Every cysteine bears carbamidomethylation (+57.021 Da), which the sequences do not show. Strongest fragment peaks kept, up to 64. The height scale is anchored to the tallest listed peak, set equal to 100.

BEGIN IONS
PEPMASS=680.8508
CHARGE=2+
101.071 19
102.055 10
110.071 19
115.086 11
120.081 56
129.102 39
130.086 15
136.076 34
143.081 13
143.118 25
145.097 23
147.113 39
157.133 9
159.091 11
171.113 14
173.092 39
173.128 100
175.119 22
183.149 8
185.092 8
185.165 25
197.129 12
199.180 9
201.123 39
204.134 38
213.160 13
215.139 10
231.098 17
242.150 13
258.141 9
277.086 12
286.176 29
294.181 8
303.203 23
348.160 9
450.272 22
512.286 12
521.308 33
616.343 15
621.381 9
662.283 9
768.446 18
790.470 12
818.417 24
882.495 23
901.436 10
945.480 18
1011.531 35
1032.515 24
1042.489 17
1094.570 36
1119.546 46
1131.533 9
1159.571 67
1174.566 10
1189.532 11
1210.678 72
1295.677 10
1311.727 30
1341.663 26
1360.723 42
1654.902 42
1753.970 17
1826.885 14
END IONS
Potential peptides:
- AAVSSGNYVAFFK (prob. 99%)
Molecular formula: C64H93N15O18
Calculated mass: 1359.6823 Da
Matched intensity: 22%
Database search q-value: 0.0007
Observed mass: 1359.687 Da
Order not fixed by the main ion series: G6-V9, A10-F11
Peak assignments:
147.113	y1
294.181	y2
512.286	y4
945.480	y8
1032.515	y9
1119.546	y10
143.081	b2
242.150	b3
129.102	y1-H2O
130.086	y1-NH3
115.086	a2
120.081	F immonium
136.076	Y immonium

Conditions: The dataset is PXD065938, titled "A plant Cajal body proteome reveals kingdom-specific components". The sample comes from Nicotiana benthamiana. Sample details: material: leaf nuclear fractions and isolated Cajal bodies; extract: fluorescence-activated sorted nuclei and particles, crosslink reversed; method: label-free, Orbitrap Exploris 480, top20 HCD; pooled peak list. The digesting enzyme was trypsin. Multiply charged fragments may be listed at their singly charged m/z, since the data were charge-deconvoluted.